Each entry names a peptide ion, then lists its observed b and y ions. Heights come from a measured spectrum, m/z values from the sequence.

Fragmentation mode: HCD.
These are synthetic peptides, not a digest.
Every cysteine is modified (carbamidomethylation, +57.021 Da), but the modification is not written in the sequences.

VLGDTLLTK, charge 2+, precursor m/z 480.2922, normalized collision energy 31
147.113 <14%> <y1>
213.160 <26%> <b2>
248.160 <14%> <y2>
270.181 <1%> <b3>
361.245 <9%> <y3>
430.758 <2%> <y8(2+)>
474.329 <4%> <y4>
575.376 <7%> <y5>
690.403 <3%> <y6>
747.425 <100%> <y7>
860.509 <28%> <y8>

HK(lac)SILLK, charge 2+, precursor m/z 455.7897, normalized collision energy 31
147.113 <100%> <y1>
260.197 <40%> <y2>
269.653 <4%> <b4(2+)>
326.195 <5%> <b5(2+)>
338.182 <48%> <b2>
373.281 <10%> <y3>
382.737 <1%> <b6(2+)>
387.260 <1%> <y6(2+)>
425.214 <13%> <b3>
486.365 <2%> <y4>
538.298 <49%> <b4>
573.397 <19%> <y5>
651.382 <80%> <b5>
764.466 <22%> <b6>
773.513 <24%> <y6>

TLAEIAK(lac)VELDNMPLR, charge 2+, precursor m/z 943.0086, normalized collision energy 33
175.119 <17%> <y1>
215.139 <50%> <b2>
286.176 <38%> <b3>
288.203 <2%> <y2>
385.256 <41%> <y3>
415.219 <49%> <b4>
514.287 <4%> <b9(2+)>
516.296 <12%> <y4>
528.303 <9%> <b5>
599.340 <8%> <b6>
630.339 <55%> <y5>
745.366 <28%> <y6>
799.456 <5%> <b7>
858.450 <33%> <y7>
892.485 <2%> <y15(2+)>
898.524 <2%> <b8>
987.493 <87%> <y8>
1086.561 <92%> <y9>
1286.677 <68%> <y10>
1357.714 <100%> <y11>
1470.798 <29%> <y12>
1599.841 <10%> <y13>
1670.878 <10%> <y14>

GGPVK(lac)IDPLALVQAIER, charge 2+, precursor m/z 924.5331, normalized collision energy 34
175.119 <22%> <y1>
212.103 <17%> <b3>
304.162 <3%> <y2>
311.171 <19%> <b4>
417.246 <3%> <y3>
488.283 <4%> <y4>
511.287 <22%> <b5>
616.341 <5%> <y5>
624.372 <4%> <b6>
715.410 <5%> <y6>
716.414 <2%> <b14(2+)>
739.398 <2%> <b7>
828.494 <7%> <y7>
899.531 <6%> <y8>
1012.615 <3%> <y9>
1020.572 <2%> <b10>
1109.668 <100%> <y10>
1224.695 <47%> <y11>
1337.779 <33%> <y12>
1537.895 <13%> <y13>

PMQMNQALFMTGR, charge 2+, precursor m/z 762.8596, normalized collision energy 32
175.119 <100%> <y1>
229.101 <49%> <b2>
333.188 <41%> <y3>
357.159 <87%> <b3>
464.229 <17%> <y4>
488.200 <10%> <b4>
602.242 <8%> <b5>
611.297 <26%> <y5>
724.381 <24%> <y6>
730.301 <2%> <b6>
795.418 <57%> <y7>
801.338 <4%> <b7>
914.422 <2%> <b8>
923.477 <20%> <y8>
1037.520 <33%> <y9>
1168.560 <16%> <y10>
1293.579 <2%> <b11>
1296.619 <6%> <y11>
1427.659 <4%> <y12>

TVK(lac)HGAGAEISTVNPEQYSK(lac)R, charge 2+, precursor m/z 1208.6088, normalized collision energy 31
175.119 <41%> <y1>
201.123 <7%> <b2>
375.235 <9%> <y2>
401.239 <39%> <b3>
462.267 <19%> <y3>
538.298 <69%> <b4>
595.320 <42%> <b5>
625.330 <5%> <y4>
662.349 <8%> <b13(2+)>
666.357 <58%> <b6>
723.378 <39%> <b7>
753.389 <66%> <y5>
794.416 <32%> <b8>
847.423 <6%> <y14(2+)>
882.432 <6%> <y6>
923.458 <78%> <b9>
979.484 <87%> <y7>
1008.493 <100%> <y18(2+)>
1036.542 <58%> <b10>
1093.527 <71%> <y8>
1108.551 <58%> <y19(2+)>
1192.596 <11%> <y9>
1224.622 <8%> <b12>
1380.675 <19%> <y11>
1437.733 <39%> <b14>
1693.839 <25%> <y14>
1750.861 <49%> <y15>
1821.898 <34%> <y16>
1878.919 <55%> <y17>

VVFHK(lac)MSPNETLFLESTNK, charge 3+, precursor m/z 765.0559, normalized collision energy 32
147.113 <24%> <y1>
199.144 <34%> <b2>
261.156 <40%> <y2>
342.197 <2%> <b5(2+)>
362.203 <12%> <y3>
449.235 <47%> <y4>
476.261 <3%> <y8(2+)>
483.271 <5%> <b4>
499.760 <2%> <b8(2+)>
556.781 <10%> <b9(2+)>
578.278 <41%> <y5>
621.303 <27%> <b10(2+)>
648.328 <5%> <y11(2+)>
671.827 <14%> <b11(2+)>
683.388 <13%> <b5>
691.362 <33%> <y6>
696.854 <5%> <y12(2+)>
728.369 <14%> <b12(2+)>
814.428 <29%> <b6>
838.430 <100%> <y7>
858.445 <5%> <b14(2+)>
901.460 <62%> <b7>
905.948 <1%> <y15(2+)>
922.966 <7%> <b15(2+)>
951.515 <38%> <y8>
966.482 <2%> <b16(2+)>
998.513 <3%> <b8>
1052.562 <14%> <y9>
1112.556 <2%> <b9>
1241.598 <8%> <b10>
1342.646 <8%> <b11>
1392.701 <1%> <y12>

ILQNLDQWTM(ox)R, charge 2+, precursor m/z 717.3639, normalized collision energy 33
175.119 <75%> <y1>
227.175 <56%> <b2>
322.154 <20%> <y2>
355.234 <29%> <b3>
369.174 <30%> <y5(2+)>
423.202 <55%> <y3>
469.277 <31%> <b4>
582.361 <10%> <b5>
609.281 <59%> <y4>
737.340 <58%> <y5>
852.367 <100%> <y6>
965.451 <40%> <y7>
1079.494 <86%> <y8>
1207.552 <33%> <y9>

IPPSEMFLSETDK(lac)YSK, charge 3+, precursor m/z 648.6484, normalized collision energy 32
147.113 <51%> <y1>
211.144 <51%> <b2>
356.679 <3%> <y5(2+)>
397.208 <31%> <y3>
407.203 <14%> <y6(2+)>
597.324 <47%> <y4>
655.312 <52%> <b6>
712.351 <35%> <y5>
802.380 <97%> <b7>
813.399 <48%> <y6>
818.874 <2%> <y13(2+)>
867.401 <8%> <y14(2+)>
915.464 <28%> <b8>
942.441 <34%> <y7>
1029.474 <100%> <y8>
1142.558 <6%> <y9>
1289.626 <1%> <y10>